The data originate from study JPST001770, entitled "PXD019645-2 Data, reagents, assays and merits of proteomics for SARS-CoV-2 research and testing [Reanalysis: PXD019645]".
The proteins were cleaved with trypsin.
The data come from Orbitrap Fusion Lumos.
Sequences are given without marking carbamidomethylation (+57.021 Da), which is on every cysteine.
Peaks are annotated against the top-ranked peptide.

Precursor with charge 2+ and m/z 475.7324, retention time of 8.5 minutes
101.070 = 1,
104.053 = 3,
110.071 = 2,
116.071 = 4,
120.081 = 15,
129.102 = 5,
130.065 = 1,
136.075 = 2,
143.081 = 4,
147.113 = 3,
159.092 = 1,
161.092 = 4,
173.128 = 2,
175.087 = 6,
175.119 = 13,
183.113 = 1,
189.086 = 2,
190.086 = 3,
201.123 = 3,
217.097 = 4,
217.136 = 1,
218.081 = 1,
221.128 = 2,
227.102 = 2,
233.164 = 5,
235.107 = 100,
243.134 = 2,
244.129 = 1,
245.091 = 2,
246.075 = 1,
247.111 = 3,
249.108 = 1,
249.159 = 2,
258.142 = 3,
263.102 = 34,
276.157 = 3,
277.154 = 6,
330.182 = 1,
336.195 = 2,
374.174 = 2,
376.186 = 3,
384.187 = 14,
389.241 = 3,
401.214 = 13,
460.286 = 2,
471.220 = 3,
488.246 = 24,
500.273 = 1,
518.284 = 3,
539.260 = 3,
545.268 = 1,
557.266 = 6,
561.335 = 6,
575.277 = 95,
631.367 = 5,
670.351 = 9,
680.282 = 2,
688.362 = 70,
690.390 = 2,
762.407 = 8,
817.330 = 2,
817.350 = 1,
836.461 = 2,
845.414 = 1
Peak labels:
175.119: y1+
401.214: y3+
488.246: y4+
575.277: y5+
688.362: y6+
263.102: b2+
376.186: b3+
384.187: y3-NH3+
471.220: y4-NH3+
557.266: y5-H2O+
670.351: y6-H2O+
245.091: b2-H2O+
235.107: a2+
173.128: internal LS-CO
183.113: internal LS-H2O
201.123: internal LS
227.102: internal PE
120.081: imm. F
First choice: DFLSSPER
Est. probability: 0.99
Next best: none
Modified residues: none
Chemical formula: C41H63N11O15
Calculated monoisotopic mass: 949.4505 Da
Mass error: -0.3 ppm
Matched intensity: 77%
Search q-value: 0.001